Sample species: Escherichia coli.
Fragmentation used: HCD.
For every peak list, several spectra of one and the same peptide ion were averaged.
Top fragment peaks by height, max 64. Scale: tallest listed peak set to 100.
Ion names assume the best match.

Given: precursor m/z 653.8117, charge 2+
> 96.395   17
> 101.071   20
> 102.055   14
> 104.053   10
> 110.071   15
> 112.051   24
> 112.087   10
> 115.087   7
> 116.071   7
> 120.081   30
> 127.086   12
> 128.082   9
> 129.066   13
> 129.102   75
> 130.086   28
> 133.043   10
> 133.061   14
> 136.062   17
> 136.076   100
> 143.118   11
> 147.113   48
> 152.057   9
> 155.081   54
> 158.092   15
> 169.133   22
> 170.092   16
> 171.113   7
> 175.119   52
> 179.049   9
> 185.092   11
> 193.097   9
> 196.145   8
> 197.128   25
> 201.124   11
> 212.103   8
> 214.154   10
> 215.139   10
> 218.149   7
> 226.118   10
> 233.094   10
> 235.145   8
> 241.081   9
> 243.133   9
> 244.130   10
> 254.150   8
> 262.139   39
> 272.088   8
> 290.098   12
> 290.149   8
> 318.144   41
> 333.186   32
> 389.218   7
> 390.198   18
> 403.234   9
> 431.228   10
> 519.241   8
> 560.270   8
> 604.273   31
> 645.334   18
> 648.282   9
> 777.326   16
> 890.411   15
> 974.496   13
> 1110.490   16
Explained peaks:
mz,ion
102.055,imm. E
129.102,y1-H2O
130.086,y1-NH3
136.076,imm. Y
147.113,y1
169.133,a2
197.128,b2
244.130,y2-H2O
254.150,b3
262.139,y2
318.144,int. PGY
390.198,y4
431.228,int. PGYL
519.241,y5
560.270,int. PGYLE
604.273,y11 2+
648.282,y6
777.326,y7
890.411,y8
1110.490,y10
Interpretation: VPGYLEEEGAN[Deamidated]K (firm, 99%)
Modified residues: deamidation on N11
Share of listed intensity explained: 47%
Backbone bonds with an ion: 10 of 11
Source protein: Glucose-6-phosphate 1-dehydrogenase (zwf, P0AC53)
Protein positions: 298-309
Taxon: Escherichia coli